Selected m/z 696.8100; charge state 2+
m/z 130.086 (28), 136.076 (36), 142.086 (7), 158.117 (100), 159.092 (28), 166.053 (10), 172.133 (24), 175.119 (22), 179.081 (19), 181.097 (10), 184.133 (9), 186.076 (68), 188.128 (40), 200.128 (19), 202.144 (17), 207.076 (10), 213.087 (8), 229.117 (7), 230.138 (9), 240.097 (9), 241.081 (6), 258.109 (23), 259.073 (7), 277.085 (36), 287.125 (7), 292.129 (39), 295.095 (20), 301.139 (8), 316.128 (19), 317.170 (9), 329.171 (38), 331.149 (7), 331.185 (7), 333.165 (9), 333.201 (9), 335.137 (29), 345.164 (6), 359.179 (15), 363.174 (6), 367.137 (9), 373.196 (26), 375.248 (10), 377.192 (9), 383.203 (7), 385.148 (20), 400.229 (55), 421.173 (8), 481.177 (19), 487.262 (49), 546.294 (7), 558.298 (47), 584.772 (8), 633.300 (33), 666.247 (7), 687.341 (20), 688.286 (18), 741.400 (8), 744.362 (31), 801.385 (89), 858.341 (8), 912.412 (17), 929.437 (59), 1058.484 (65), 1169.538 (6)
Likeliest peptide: (carb)-YQEQGGEASPQR
Match probability: 99%
Modified residues: carbamylation on the N-terminus | Molecular formula: C56H85N19O23 | Monoisotopic mass: 1391.6066 Da | Matched intensity: 42% | Bond coverage: 10 of 11 | From protein: Drebrin-like protein (DBNL, Q9UJU6) | Position in protein: 224-235 | Observed mass: 1391.605 Da
Identified fragments: 136.076 immonium Y, 175.119 y_1, 179.081 a_1, 207.076 b_1, 240.097 int. QE-H2O, 258.109 int. QE, 335.137 b_2, 383.203 y_3-NH3, 400.229 y_3, 487.262 y_4, 558.298 y_5, 584.772 y_11-H2O++, 687.341 y_6, 744.362 y_7, 801.385 y_8, 912.412 y_9-NH3, 929.437 y_9, 1058.484 y_10

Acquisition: Source organism: Homo sapiens. Digestion enzyme: trypsin. MS/MS fragmentation: HCD.